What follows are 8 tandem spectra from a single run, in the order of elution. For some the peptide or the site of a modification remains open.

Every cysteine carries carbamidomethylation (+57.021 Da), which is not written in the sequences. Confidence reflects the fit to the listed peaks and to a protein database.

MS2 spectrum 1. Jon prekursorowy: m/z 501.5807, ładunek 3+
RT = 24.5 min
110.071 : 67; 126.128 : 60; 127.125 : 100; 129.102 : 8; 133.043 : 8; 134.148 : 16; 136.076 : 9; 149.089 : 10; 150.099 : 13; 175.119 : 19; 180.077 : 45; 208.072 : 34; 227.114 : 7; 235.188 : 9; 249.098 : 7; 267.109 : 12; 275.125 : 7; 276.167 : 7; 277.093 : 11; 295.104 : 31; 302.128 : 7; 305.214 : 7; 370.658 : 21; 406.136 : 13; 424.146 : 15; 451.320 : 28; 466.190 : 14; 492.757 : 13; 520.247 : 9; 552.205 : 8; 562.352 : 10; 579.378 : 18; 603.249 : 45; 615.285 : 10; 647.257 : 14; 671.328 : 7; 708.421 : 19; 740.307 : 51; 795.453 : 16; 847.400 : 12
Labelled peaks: imm(C(cam)) (133.043), imm(Y) (136.076), b3-H2O++ (149.089), y1 (175.119), b6 (647.257)
Peptide call: RASDCGPAPYRPR
Chance of being right: 0.60
Other possibilities: other, 0.40

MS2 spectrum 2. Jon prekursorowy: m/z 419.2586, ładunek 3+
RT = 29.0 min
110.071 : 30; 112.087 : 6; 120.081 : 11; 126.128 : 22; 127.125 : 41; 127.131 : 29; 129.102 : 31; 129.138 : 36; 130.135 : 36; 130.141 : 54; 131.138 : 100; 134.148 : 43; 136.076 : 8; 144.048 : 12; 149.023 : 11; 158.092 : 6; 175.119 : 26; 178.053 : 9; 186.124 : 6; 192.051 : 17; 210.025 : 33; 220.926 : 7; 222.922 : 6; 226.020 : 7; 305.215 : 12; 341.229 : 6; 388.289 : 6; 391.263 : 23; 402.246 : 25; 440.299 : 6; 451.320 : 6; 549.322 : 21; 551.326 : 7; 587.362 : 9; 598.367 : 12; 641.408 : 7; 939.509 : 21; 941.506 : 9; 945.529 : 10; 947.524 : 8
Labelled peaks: imm(R-NH3) (112.087), y1-NH3 (158.092), y1 (175.119), b3 (341.229), y4 (402.246), b4 (440.299), y6 (587.362), b6 (598.367)
Peptide call: RALVTGAGKGIGR
Chance of being right: 0.90
Explained intensity: 12%
Bond coverage: 6 of 12
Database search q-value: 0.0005
Stretches of unproven order: R1-L3, T5-G6, G8-K9, G10-G12

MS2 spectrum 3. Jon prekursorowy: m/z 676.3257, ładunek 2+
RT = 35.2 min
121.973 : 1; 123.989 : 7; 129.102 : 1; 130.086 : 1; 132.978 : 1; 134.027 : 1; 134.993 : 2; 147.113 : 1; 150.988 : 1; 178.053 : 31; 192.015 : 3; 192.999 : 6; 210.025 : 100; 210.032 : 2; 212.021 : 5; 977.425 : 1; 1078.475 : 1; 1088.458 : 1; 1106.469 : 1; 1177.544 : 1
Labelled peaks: y1-H2O (129.102), y1-NH3 (130.086), y1 (147.113), a10 (1078.475), b10-H2O (1088.458), b10 (1106.469)
Peptide call: GSDRWATCATVK
Chance of being right: 0.60
Other possibilities: other, 0.40

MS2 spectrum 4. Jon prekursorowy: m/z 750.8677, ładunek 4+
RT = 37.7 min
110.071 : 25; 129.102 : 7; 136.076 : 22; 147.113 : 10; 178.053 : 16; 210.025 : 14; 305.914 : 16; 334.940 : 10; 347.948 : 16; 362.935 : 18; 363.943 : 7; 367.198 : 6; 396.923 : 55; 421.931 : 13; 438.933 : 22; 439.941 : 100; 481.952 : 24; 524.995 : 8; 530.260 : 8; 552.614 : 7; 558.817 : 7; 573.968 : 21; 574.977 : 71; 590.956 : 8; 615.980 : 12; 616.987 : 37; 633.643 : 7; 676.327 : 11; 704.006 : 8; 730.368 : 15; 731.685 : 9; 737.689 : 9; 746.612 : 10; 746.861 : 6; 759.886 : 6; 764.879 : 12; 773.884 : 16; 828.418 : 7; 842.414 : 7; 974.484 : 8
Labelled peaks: imm(H) (110.071), y1-H2O (129.102), imm(Y) (136.076), y1 (147.113), y3 (367.198), y4 (530.260), b15+++ (590.956), b16+++ (633.643), b17+++ (676.327), b12++ (730.368), prec-NH3++++ (746.612), prec-NH3++++ iso1 (746.861), b13-H2O++ (764.879), b13++ (773.884), b14++ (842.414), y8 (974.484)
Peptide call: VREPREPTHVEESHSQQTTLEYGYK
Chance of being right: 0.90
Explained intensity: 26%
Bond coverage: 9 of 24
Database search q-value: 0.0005
Stretches of unproven order: V1-E12, T18-E21, G23-Y24

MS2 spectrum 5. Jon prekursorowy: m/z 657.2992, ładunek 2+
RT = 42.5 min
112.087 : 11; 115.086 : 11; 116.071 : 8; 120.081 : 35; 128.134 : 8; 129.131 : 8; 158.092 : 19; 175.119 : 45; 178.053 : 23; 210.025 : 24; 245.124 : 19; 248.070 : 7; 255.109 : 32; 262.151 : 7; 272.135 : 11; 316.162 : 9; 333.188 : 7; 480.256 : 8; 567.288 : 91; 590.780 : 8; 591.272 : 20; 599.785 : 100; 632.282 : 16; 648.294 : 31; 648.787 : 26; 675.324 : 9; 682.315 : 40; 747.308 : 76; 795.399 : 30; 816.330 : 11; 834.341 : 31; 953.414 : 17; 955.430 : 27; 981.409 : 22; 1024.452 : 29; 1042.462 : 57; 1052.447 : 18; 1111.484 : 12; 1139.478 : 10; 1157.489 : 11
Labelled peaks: imm(R-NH3) (112.087), imm(F) (120.081), y1-NH3 (158.092), y1 (175.119), y2-NH3 (245.124), int SC (248.070), b2-NH3 (255.109), y2 (262.151), b2 (272.135), y3-NH3 (316.162), y3 (333.188), y4 (480.256), y5 (567.288), y10-H2O++ (590.780), y10-NH3++ (591.272), y10++ (599.785), b5 (632.282), prec-H2O++ (648.294), prec-NH3++ (648.787), y6 (682.315), b6 (747.308), y7 (795.399), b7-H2O (816.330), b7 (834.341), a8 (953.414), y8 (955.430), b8 (981.409), y9-H2O (1024.452), y9 (1042.462), b9 (1052.447), a10 (1111.484), b10 (1139.478)
Peptide call: DRSCLDSFASR
Chance of being right: 0.99
Explained intensity: 90%
Bond coverage: 10 of 10
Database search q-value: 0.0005
Stretches of unproven order: none

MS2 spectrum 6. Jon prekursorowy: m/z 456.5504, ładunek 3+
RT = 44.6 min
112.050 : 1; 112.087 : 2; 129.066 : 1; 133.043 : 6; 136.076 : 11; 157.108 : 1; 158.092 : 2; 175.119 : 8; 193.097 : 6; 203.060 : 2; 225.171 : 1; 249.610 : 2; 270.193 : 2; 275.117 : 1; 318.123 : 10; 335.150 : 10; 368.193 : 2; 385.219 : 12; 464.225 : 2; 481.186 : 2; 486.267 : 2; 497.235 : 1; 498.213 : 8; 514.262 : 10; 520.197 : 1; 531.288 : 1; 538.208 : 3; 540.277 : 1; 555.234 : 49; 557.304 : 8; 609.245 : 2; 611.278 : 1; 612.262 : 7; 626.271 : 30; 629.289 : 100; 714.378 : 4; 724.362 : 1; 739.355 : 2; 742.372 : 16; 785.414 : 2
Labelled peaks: imm(R-NH3) (112.087), int AG (129.066), imm(C(cam)) (133.043), imm(Y) (136.076), y1-H2O (157.108), y1-NH3 (158.092), y1 (175.119), y3++ (249.610), b2 (270.193), y2-NH3 (318.123), y2 (335.150), b3-NH3 (368.193), b3 (385.219), y3-NH3 (481.186), a4 (486.267), b4-NH3 (497.235), y3 (498.213), b4 (514.262), y4-NH3 (538.208), y4 (555.234), y5-NH3 (609.245), b5-H2O (611.278), b5-NH3 (612.262), y5 (626.271), b5 (629.289), a6 (714.378), b6-H2O (724.362), y6 (739.355), b6 (742.372)
Peptide call: RLDEDLAGYCR
Chance of being right: 0.99
Explained intensity: 92%
Bond coverage: 9 of 10
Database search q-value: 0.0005
Stretches of unproven order: R1-L2

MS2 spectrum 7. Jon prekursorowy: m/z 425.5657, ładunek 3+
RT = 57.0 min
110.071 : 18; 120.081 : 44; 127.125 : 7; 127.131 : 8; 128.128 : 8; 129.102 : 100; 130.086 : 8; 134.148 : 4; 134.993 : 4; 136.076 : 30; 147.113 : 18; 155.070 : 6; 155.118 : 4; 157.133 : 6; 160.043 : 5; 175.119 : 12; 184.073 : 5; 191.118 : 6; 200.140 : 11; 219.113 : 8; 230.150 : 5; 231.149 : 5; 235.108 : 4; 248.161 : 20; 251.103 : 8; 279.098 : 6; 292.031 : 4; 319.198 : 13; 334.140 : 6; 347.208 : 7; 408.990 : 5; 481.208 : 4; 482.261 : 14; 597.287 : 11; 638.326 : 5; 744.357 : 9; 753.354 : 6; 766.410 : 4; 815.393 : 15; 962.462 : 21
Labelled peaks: imm(F) (120.081), y1-H2O (129.102), y1-NH3 (130.086), imm(Y) (136.076), y1 (147.113), a2 (157.133), int FA-CO (191.118), int AK (200.140), int FA (219.113), y2-H2O (230.150), int YA (235.108), y2 (248.161), int DY-CO (251.103), int DY (279.098), y3 (319.198), int AFD (334.140), int AKF (347.208), int FAFD (481.208), y4 (482.261), y5 (597.287), y6 (744.357), y7 (815.393), y8 (962.462)
Peptide call: IAKFAFDYATK
Chance of being right: 0.99
Explained intensity: 77%
Bond coverage: 8 of 10
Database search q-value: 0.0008
Stretches of unproven order: I1-K3

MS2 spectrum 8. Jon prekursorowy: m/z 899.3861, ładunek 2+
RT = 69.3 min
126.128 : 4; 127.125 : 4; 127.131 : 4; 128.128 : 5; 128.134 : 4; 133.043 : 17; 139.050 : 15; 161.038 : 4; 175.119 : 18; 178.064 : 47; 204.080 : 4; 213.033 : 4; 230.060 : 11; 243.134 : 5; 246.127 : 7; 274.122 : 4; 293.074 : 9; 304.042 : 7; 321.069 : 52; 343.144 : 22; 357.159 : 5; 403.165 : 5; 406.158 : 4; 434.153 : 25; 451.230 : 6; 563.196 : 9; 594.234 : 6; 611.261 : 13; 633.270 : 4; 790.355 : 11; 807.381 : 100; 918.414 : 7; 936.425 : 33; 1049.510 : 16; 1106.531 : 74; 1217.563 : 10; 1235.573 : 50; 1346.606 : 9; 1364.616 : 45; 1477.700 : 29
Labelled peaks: a1 (133.043), y1 (175.119), int LE (243.134), int CL-CO (246.127), int CL (274.122), a2 (293.074), b2 (321.069), int PVC (357.159), int CLE (403.165), a3 (406.158), b3 (434.153), y3 (451.230), b4 (563.196), y4-NH3 (594.234), y4 (611.261), int PVCFE (633.270), y6-NH3 (790.355), y6 (807.381), y7-H2O (918.414), y7 (936.425), y8 (1049.510), y9 (1106.531), y10-H2O (1217.563), y10 (1235.573), y11-H2O (1346.606), y11 (1364.616), y12 (1477.700)
Peptide call: CCLEEGLEPVCFER
Chance of being right: 0.99
Explained intensity: 81%
Bond coverage: 10 of 13
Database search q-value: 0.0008
Stretches of unproven order: P9-V10, F12-E13

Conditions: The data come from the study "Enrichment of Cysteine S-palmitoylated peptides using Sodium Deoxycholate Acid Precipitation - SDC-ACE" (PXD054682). Species in the dataset: Acyrthosiphon pisum and Mus musculus. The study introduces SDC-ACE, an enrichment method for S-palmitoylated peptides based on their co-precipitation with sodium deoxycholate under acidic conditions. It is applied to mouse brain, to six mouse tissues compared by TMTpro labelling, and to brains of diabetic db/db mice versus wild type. Sample conditions: material: tissue membrane protein fraction (pooled TMT mix of six tissues); tmt channels: kidney, heart, brain, liver, brown adipose tissue, white adipose tissue (2 replicates each), tissue mixture; extract: SDC-ACE enriched de-palmitoylated peptides; method: TMTpro labelling, high pH RP fractionation, Orbitrap Exploris 480, HCD; fraction: high pH fraction 03. Cleaved with trypsin. Which fragmentation method? HCD.